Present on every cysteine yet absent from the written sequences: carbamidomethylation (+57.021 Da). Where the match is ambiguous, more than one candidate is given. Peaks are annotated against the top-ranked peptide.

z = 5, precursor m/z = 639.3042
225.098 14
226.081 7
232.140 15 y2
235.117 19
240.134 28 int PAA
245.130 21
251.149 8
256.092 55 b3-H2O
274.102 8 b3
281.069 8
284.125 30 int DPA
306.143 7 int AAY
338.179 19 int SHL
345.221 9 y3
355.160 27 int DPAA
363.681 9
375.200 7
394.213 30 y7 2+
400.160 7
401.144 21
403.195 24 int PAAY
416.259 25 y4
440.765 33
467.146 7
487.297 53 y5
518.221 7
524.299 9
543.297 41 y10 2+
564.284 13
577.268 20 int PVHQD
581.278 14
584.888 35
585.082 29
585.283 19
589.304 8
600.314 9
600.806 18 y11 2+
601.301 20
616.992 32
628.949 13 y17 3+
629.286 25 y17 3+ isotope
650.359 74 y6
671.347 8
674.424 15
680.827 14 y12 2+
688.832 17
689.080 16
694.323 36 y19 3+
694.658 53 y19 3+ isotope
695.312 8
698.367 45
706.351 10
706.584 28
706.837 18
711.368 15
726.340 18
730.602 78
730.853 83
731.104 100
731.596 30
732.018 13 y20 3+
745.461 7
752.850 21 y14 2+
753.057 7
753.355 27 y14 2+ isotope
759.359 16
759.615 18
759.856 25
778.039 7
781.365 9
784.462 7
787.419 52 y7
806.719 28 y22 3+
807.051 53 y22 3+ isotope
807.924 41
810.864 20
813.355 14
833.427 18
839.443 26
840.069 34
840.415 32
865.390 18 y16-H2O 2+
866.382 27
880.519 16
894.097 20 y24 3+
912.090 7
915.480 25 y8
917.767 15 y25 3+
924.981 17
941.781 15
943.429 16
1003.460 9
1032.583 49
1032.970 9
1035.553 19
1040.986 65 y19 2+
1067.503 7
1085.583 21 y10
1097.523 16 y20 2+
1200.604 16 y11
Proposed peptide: ASDPAAYVSHLPVHQDGSCN[Deamidated]GLQHYAALGR
Posterior probability: 99%
Modifications: deamidation on N20; Chemical formula: C137H206N42O45S; Precursor mass error: +0.1 ppm; Backbone bonds with an ion: 18 of 29; Organism: Homo sapiens; Precursor neutral mass: 3191.485 Da; Order not shown by the fragments: A1-D3, P4-A5, Y7-V8, S9-H10, P12-V13, H14-D16, G17-S18, G21-L22, G29-R30

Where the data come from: The specimen is from Homo sapiens. The sample: strain: K562; treatment: none (nuclear proteome); extract: nuclear extract, FASP digest; method: label-free, SAX fractionation; fraction: SAX pH 5. Digested with trypsin. Frag. method: HCD.